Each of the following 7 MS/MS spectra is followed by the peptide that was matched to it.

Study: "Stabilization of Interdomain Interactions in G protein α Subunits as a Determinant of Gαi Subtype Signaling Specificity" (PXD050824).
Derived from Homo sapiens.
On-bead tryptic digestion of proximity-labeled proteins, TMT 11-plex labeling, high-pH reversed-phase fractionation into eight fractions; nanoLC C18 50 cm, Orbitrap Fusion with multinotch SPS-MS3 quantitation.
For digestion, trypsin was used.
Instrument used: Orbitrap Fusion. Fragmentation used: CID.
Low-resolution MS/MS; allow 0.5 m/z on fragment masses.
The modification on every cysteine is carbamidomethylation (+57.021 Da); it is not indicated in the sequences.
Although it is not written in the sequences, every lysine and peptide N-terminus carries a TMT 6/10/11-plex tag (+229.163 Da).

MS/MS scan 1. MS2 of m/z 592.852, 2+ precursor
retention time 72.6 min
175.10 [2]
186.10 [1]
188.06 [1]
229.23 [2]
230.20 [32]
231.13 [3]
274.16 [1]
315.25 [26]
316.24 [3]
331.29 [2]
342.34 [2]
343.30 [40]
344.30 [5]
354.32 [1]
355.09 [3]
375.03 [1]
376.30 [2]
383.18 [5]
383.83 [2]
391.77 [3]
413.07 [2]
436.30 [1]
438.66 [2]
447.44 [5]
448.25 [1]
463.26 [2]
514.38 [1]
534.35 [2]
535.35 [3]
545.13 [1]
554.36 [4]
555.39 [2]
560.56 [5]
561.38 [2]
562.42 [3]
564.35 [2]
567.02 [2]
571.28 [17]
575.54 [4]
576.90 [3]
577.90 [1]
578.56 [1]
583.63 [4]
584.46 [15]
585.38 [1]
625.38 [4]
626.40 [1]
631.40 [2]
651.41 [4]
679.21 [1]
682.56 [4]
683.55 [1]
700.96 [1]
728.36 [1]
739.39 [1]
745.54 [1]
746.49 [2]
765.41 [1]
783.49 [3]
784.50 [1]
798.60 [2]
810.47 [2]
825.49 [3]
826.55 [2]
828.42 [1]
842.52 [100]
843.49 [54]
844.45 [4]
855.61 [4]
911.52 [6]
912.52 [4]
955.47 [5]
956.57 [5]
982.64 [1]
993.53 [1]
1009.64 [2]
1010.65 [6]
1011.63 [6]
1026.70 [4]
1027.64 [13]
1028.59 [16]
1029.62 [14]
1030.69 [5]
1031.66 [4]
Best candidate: LPNAGTQVR, 99%
Modified residues: only the fixed ones
Chemical formula: C48[13C]4H90N15[15N]O15
Monoisotopic mass: 1183.6876 Da
Bonds covered: 7 of 8
From protein: Integrin alpha-6 (ITGA6, P23229)
Order not fixed by the main ion series: P2-N3
Peaks accounted for:
ion	m/z
y8	842.52
b1	343.30
b3	554.36
b4	625.38
b5	682.56
b6	783.49
b7	911.52
b8	1010.65
y8-NH3	825.49
a1	315.25
b3 iso1	555.39
b4 iso1	626.40
b5 iso1	683.55
b6 iso1	784.50
y8 iso1	843.49

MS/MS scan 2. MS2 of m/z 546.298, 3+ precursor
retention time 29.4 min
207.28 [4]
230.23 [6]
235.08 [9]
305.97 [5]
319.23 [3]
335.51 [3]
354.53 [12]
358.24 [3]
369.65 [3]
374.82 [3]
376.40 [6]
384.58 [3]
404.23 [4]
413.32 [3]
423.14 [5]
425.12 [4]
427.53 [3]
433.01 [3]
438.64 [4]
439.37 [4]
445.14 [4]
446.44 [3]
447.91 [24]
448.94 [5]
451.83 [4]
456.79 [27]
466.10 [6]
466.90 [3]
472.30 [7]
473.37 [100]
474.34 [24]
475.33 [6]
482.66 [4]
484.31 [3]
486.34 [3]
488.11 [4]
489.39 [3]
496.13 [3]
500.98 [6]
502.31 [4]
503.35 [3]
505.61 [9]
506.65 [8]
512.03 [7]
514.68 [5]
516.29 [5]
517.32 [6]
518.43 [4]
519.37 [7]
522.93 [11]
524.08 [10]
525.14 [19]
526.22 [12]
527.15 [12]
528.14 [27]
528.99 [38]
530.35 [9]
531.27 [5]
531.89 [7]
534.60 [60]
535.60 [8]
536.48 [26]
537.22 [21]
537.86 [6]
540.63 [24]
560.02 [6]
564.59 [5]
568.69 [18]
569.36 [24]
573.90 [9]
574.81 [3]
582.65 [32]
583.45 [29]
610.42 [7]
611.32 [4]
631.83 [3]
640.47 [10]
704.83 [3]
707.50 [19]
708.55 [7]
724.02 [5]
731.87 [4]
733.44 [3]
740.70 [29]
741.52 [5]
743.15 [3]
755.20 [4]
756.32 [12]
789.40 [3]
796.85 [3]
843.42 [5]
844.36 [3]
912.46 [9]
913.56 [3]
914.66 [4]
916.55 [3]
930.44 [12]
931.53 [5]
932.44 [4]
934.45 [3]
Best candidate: QSHSSSSPHPK, 99%
Modified residues: only the fixed ones
Chemical formula: C64[13C]8H115N19[15N]2O22
Monoisotopic mass: 1635.8735 Da
Bonds covered: 8 of 10
From protein: Serine/arginine repetitive matrix protein 2 (SRRM2, Q9UQ35)
Order not fixed by the main ion series: S2-H3
Peaks accounted for:
ion	m/z
y1	376.40
y2	473.37
y3	610.42
y4	707.50
y4 2+	354.53
y8 2+	528.14
y10 2+	640.47
b1	358.24
b5	756.32
b6	843.42
b7	930.44
b9 2+	582.65
b7-H2O	912.46
b7-H2O 2+	456.79
b9-H2O 2+	573.90
p-H2O 3+	540.63
y2 iso1	474.34
y4 iso1	708.55
b6 iso1	844.36
b7-H2O iso1	913.56
b7 iso1	931.53

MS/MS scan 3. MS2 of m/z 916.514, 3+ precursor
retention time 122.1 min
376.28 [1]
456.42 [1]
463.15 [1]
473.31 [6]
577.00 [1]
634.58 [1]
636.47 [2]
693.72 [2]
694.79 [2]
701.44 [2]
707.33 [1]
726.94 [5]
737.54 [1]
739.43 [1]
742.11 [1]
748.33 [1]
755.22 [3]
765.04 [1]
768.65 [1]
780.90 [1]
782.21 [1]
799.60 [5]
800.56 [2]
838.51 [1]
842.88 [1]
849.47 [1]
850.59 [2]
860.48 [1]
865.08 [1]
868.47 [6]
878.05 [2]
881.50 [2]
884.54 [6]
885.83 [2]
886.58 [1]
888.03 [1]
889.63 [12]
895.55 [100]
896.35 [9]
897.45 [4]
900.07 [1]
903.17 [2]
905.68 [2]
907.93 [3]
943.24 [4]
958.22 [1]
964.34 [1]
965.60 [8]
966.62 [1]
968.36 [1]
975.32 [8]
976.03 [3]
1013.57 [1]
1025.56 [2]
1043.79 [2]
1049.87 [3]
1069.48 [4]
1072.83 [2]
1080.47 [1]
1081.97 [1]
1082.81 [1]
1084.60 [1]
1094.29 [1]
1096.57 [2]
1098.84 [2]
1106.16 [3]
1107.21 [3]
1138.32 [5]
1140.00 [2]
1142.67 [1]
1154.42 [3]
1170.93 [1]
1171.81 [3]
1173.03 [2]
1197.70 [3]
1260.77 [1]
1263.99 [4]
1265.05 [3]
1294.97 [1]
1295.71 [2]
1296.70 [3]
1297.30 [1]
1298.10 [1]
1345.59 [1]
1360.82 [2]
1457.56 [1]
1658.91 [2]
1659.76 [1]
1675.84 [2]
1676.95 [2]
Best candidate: FSM(+15.99)PSLKGEGPEVDVNLPK, 99%
Modified residues: oxidation on M3
Chemical formula: C115[13C]12H206N25[15N]3O36S
Monoisotopic mass: 2746.5184 Da
Bonds covered: 4 of 18
From protein: Neuroblast differentiation-associated protein AHNAK (AHNAK, Q09666)
Order not fixed by the main ion series: F1-E9, P11-D14, V15-L17, P18-K19
Peaks accounted for:
ion	m/z
y2	473.31
y5	799.60
y10	1296.70
b10 2+	755.22
b14 2+	975.32
b17 2+	1138.32
y5 iso1	800.56

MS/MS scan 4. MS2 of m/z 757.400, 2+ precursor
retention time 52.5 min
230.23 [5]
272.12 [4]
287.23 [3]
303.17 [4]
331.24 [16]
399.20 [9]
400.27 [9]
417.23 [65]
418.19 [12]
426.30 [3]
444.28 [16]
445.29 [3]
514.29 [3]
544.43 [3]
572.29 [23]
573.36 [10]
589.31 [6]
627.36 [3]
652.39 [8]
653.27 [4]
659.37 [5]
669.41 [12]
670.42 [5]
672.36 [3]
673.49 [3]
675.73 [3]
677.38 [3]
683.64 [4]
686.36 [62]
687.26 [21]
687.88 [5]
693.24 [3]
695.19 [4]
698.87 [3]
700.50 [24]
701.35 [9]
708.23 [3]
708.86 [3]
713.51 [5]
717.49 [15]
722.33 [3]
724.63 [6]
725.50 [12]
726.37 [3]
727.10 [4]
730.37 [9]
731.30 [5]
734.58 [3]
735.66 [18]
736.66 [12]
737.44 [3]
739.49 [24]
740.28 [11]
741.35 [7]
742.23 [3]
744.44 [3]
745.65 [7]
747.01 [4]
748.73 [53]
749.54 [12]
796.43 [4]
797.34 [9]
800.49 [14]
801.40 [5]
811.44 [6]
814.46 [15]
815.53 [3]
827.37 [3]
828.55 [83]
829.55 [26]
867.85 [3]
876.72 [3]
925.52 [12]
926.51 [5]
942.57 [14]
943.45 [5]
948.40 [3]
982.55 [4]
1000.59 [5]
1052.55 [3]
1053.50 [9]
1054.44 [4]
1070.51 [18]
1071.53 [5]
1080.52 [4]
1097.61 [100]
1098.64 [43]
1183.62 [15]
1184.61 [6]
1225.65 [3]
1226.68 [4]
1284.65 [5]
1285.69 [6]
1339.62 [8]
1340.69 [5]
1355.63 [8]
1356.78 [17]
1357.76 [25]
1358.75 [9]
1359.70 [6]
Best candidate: TLQQQPGDQNR, 99%
Modified residues: only the fixed ones
Chemical formula: C59[13C]4H105N20[15N]O22
Monoisotopic mass: 1512.7848 Da
Bonds covered: 10 of 10
From protein: Cytosolic carboxypeptidase 1 (AGTPBP1, Q9UPW5)
Order not fixed by the main ion series: none
Peaks accounted for:
ion	m/z
y3	417.23
y5	589.31
y6	686.36
y7	814.46
y8	942.57
y9	1070.51
y10	1183.62
b1	331.24
b2	444.28
b4	700.50
b5	828.55
b6	925.52
b7	982.55
b8	1097.61
b9	1225.65
b10	1339.62
y2-NH3	272.12
y3-H2O	399.20
y4-H2O	514.29
y6-NH3	669.41
y7-H2O	796.43
y7-NH3	797.34
y9-H2O	1052.55
y9-NH3	1053.50
b2-H2O	426.30
b5-NH3	811.44
b8-NH3	1080.52
a1	303.17
a3	544.43
a4	672.36
a5	800.49
y5-NH3 or b3	572.29
p-H2O 2+	748.73
y3 iso1	418.19
b2 iso1	445.29
y6-NH3 iso1	670.42
y6 iso1	687.26
b4 iso1	701.35
y7 iso1	815.53
b5 iso1	829.55
b6 iso1	926.51
y8 iso1	943.45
y9-NH3 iso1	1054.44
y9 iso1	1071.53
b8 iso1	1098.64
y10 iso1	1184.61
b10 iso1	1340.69

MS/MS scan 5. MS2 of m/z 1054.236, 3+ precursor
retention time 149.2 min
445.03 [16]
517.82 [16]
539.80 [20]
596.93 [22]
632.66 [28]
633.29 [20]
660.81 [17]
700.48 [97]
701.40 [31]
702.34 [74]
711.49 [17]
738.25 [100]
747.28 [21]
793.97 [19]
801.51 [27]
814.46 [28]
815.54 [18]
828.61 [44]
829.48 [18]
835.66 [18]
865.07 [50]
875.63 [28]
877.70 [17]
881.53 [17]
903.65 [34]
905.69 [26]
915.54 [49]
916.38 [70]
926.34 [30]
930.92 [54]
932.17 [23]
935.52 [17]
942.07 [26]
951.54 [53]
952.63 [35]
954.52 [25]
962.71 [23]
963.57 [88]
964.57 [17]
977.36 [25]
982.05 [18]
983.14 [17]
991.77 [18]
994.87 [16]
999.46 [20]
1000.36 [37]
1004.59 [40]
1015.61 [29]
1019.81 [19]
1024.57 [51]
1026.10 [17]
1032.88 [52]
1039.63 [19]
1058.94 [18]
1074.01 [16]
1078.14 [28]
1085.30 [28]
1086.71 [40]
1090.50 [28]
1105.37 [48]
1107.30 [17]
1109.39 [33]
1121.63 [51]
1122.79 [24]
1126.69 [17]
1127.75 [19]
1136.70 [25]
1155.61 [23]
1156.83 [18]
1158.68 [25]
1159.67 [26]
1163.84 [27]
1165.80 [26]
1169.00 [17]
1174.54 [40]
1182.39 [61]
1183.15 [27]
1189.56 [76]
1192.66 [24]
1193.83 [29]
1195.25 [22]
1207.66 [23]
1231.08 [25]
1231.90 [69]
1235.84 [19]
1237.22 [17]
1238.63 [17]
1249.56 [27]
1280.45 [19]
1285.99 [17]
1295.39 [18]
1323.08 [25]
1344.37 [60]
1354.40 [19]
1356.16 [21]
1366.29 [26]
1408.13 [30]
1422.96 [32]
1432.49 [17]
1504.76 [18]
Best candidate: EDNTLLYEITAYLEAAGIHNPLNK, 90%
Modified residues: only the fixed ones
Chemical formula: C137[13C]8H228N32[15N]2O44
Monoisotopic mass: 3159.6858 Da
Bonds covered: 9 of 23
From protein: WASH complex subunit 5 (WASHC5, Q12768)
Order not fixed by the main ion series: E1-D2, N3-L6, Y7-E8, I9-Y12, L13-A15, G17-I18, P21-K24
Peaks accounted for:
ion	m/z
y4	700.48
y5	814.46
y6	951.54
y8	1121.63
y9	1192.66
y22 2+	1344.37
b6	915.54
b8	1207.66
b12 2+	828.61
b18 2+	1105.37
b20 2+	1231.08
b8-H2O	1189.56
y4 iso1	701.40
y5 iso1	815.54
y6 iso1	952.63
y8 iso1	1122.79

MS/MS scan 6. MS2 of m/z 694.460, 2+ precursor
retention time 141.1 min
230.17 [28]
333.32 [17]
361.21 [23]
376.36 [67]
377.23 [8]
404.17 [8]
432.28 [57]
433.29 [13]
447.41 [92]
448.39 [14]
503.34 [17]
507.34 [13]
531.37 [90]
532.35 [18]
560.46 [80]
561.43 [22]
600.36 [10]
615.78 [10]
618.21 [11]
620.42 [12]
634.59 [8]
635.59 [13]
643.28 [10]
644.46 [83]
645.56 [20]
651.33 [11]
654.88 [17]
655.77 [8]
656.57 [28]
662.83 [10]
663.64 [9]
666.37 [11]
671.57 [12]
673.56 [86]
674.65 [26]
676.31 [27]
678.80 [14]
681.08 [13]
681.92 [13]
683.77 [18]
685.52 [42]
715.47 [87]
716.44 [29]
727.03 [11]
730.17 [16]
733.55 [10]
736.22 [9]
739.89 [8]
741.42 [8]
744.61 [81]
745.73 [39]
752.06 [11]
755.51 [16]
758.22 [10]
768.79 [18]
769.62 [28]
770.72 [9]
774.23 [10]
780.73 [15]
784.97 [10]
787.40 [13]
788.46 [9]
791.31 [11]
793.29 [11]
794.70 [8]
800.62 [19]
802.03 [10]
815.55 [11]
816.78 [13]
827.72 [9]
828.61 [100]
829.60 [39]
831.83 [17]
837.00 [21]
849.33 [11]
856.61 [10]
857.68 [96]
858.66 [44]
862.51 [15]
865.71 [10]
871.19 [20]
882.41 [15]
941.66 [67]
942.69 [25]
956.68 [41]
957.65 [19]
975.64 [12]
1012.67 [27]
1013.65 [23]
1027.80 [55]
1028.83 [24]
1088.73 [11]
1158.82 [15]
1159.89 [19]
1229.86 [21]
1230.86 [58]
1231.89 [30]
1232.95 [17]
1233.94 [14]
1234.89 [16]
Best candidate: MAVLALLAK, 99%
Modified residues: only the fixed ones
Chemical formula: C59[13C]8H120N12[15N]2O14S
Monoisotopic mass: 1386.9038 Da
Bonds covered: 8 of 8
From protein: DNA-dependent protein kinase catalytic subunit (PRKDC, P78527)
Order not fixed by the main ion series: none
Peaks accounted for:
ion	m/z
y1	376.36
y2	447.41
y3	560.46
y4	673.56
y5	744.61
y6	857.68
y7	956.68
y8	1027.80
b1	361.21
b2	432.28
b3	531.37
b4	644.46
b5	715.47
b6	828.61
b7	941.66
b8	1012.67
a1	333.32
a3	503.34
p-H2O 2+	685.52
y1 iso1	377.23
b2 iso1	433.29
y2 iso1	448.39
b3 iso1	532.35
y3 iso1	561.43
b4 iso1	645.56
y4 iso1	674.65
b5 iso1	716.44
y5 iso1	745.73
b6 iso1	829.60
y6 iso1	858.66
b7 iso1	942.69
y7 iso1	957.65
y8 iso1	1028.83

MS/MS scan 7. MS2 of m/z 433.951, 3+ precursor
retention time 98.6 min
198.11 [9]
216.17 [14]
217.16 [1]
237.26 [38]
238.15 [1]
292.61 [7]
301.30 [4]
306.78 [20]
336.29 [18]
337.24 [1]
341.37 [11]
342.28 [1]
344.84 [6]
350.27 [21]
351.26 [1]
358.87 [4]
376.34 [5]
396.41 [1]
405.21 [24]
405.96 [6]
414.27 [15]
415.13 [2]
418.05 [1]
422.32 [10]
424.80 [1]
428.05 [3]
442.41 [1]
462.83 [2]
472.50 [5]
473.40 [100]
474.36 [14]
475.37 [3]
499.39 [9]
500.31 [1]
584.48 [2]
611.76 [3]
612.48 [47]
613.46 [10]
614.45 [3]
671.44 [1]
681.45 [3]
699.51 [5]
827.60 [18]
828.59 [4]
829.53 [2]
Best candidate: LVGISQPK, 99%
Modified residues: only the fixed ones
Chemical formula: C54[13C]8H108N12[15N]2O15
Monoisotopic mass: 1298.8328 Da
Bonds covered: 6 of 7
From protein: Receptor-type tyrosine-protein phosphatase eta (PTPRJ, Q12913)
Order not fixed by the main ion series: L1-V2
Peaks accounted for:
ion	m/z
y1	376.34
y2	473.40
y2 2+	237.26
y3 2+	301.30
y4 2+	344.84
b2	442.41
b3	499.39
b4	612.48
b4 2+	306.78
b5	699.51
b5 2+	350.27
b6	827.60
b6 2+	414.27
b5-H2O	681.45
b5-H2O 2+	341.37
p-H2O 3+	428.05
y2 iso1	474.36
b3 iso1	500.31
b4 iso1	613.46
b6 iso1	828.59